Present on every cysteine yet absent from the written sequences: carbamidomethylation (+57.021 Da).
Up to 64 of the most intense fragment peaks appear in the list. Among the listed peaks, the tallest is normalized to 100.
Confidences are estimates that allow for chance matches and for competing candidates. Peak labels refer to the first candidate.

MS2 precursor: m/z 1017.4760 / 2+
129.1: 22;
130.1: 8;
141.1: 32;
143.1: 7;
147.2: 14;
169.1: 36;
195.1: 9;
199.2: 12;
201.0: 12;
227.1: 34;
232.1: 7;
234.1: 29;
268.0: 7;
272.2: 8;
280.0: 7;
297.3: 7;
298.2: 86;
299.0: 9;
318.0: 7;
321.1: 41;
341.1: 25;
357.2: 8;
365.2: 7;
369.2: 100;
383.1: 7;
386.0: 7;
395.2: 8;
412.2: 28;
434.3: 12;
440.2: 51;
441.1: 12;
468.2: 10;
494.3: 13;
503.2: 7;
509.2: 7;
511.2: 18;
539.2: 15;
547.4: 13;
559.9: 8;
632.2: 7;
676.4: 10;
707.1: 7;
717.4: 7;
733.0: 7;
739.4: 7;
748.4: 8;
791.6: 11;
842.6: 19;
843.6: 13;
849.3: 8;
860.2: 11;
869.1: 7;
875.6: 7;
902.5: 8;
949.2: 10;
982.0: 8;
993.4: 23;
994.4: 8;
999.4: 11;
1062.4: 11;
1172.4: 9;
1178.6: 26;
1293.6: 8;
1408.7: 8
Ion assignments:
y1+: 147.2
y2+: 234.1
y3+: 321.1
y4+: 434.3
y5+: 547.4
y6+: 676.4
y7+: 791.6
y9+: 993.4
y11+: 1178.6
y12+: 1293.6
y13+: 1408.7
y14++: 748.4
y17++: 869.1
y19++: 982.0
b2+: 169.1
b3+: 298.2
b4+: 369.2
b5+: 440.2
b6+: 539.2
y1-H2O+: 129.1
y14-H2O++: 739.4
b3-H2O+: 280.0
a2+: 141.1
a4+: 341.1
a5+: 412.2
a6+: 511.2
b5+ M+1: 441.1
y9+ M+1: 994.4
Suggested sequence: APEAAVSDDGKSDDELLSSK, 99%
Molecular formula: C83H136N22O37; Intensity explained: 66%; Backbone bonds with an ion: 17 of 19; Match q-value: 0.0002; Stretches of unproven order: G10-K11, S12-D13

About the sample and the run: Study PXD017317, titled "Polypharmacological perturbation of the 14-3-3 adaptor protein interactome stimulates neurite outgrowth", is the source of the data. The sample material stems from Rattus norvegicus. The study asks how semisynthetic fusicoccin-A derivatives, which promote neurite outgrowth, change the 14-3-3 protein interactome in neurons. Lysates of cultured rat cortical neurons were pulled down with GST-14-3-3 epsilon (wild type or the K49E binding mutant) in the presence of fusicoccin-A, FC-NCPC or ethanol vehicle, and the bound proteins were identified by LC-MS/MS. Sample details: material: cortical neuron lysate; time: 7 days in vitro; extract: GST-14-3-3 epsilon pull-down. Digest: trypsin. Note that the instrument was Orbitrap Fusion. Fragment tolerance: 0.5 m/z.